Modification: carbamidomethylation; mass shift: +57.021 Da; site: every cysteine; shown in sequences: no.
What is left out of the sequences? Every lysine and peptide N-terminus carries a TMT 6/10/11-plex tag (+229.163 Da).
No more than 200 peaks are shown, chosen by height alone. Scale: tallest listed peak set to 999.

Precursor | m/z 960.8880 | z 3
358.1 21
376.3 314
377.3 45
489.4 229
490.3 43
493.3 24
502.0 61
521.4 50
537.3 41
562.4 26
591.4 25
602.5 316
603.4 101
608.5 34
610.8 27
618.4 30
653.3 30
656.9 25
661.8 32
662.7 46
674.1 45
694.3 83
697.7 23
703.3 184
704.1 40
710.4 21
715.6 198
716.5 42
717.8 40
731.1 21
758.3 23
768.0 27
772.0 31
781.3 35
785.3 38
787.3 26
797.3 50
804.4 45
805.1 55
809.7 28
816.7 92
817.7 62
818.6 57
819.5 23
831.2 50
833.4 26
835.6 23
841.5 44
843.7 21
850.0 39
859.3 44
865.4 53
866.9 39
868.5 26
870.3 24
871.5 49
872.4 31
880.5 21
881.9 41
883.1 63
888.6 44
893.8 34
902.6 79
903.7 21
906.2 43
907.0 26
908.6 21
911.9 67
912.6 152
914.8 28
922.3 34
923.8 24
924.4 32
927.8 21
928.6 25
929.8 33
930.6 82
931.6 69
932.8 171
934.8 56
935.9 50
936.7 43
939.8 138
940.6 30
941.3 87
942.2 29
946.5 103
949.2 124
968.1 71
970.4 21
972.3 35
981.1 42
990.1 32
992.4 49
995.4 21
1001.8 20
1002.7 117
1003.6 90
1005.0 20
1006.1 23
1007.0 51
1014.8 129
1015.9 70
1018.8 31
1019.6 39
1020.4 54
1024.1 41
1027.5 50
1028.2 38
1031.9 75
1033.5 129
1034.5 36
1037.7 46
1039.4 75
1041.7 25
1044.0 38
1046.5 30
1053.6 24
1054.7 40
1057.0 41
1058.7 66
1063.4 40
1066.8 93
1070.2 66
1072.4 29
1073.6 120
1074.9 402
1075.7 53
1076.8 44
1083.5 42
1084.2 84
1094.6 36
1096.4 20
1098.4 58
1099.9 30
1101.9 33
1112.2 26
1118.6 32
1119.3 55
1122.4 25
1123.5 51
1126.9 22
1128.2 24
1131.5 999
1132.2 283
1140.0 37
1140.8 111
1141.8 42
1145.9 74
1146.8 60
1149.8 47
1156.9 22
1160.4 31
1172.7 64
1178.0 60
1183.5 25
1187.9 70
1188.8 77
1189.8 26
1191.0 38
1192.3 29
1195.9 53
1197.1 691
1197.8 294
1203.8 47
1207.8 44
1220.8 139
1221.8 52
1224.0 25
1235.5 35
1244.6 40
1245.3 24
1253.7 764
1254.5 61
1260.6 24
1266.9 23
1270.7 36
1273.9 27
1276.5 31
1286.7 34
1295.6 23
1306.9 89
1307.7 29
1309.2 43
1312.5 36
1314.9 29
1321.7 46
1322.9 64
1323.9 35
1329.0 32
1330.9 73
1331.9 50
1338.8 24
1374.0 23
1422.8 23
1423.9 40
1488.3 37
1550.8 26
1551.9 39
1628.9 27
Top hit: QYSPLLAAFTTQGQSELTLLLK, firm, 99%
Elemental formula: C127[13C]8H220N28[15N]2O38
Theoretical neutral mass: 2879.6414 Da
Error: +0.3 ppm
Bond coverage: 16 of 21
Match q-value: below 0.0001
Protein match: eIF5-mimic protein 2 (BZW1, Q7L1Q6)
Annotation: 376.3 (y1); 377.3 (y1 isotope); 489.4 (y2); 490.3 (y2 isotope); 521.4 (b2); 602.5 (y3); 603.4 (y3 isotope); 715.6 (y4); 716.5 (y4 isotope); 816.7 (y5); 817.7 (y5 isotope); 929.8 (y6); 1002.7 (b7); 1003.6 (b7 isotope); 1033.5 (b17++); 1058.7 (y7); 1073.6 (b8); 1074.9 (b18-H2O++); 1131.5 (b19-H2O++); 1145.9 (y8); 1146.8 (y8 isotope); 1197.1 (b20++); 1220.8 (b9); 1221.8 (b9 isotope); 1253.7 (b21++); 1273.9 (y9); 1321.7 (b10); 1330.9 (y10); 1331.9 (y10 isotope); 1422.8 (b11); 1550.8 (b12)

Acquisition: In terms of species, the sample is from Homo sapiens. Proximity-labeling proteomics compared the interaction partners of the closely related G protein subunits Gαi1 and Gαi2 to explain why Gαi1 engages targets such as PDZ-RhoGEF more strongly. Labeled proteins were digested on bead, multiplexed with TMT 11-plex and fractionated, so each run mixes all conditions. enzyme=trypsin. The fragmentation method was CID, and the measurements were made on Orbitrap Fusion. Low-resolution MS/MS; allow 0.5 m/z on fragment masses.